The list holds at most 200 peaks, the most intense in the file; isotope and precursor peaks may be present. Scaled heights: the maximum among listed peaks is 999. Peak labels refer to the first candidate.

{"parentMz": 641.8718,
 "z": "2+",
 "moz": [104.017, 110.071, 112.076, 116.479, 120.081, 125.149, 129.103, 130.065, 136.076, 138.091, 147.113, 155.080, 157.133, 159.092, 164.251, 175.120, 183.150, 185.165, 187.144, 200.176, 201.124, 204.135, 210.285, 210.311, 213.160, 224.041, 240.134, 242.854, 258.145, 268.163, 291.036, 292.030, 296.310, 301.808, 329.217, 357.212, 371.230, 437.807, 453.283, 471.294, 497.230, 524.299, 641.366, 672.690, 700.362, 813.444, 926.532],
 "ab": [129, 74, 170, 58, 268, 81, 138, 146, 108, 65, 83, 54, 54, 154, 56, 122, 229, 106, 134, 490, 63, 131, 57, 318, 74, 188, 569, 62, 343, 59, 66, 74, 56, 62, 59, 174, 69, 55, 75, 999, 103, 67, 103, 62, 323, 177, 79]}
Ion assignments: 147.11 y1, 204.14 y2, 471.29 y5, 700.36 y8, 813.44 y9, 926.53 y10, 258.15 b3, 357.21 b4, 129.10 y1-18, 240.13 b3-18, 329.22 a4, 155.08 internal-PG, 185.17 internal-LV-28, 201.12 internal-SL, 213.16 internal-LV, 268.16 internal-PGI
Top candidate: GSLVLIGGDPGIGK (99%)
PTMs: none
Molecular formula: C57H99N15O18
Theoretical neutral mass: 1281.7293 Da
Mass error: -0.2 ppm
Explained intensity: 48%
Bonds covered: 7 of 13
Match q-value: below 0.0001
Species: Bacillus subtilis
Precursor neutral mass: 1281.729 Da

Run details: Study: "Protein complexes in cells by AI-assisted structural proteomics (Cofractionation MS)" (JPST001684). The analysed material came from Bacillus subtilis subsp. subtilis str. 168. The sample: strain: 168. The protease here was trypsin. Data acquired on Q Exactive.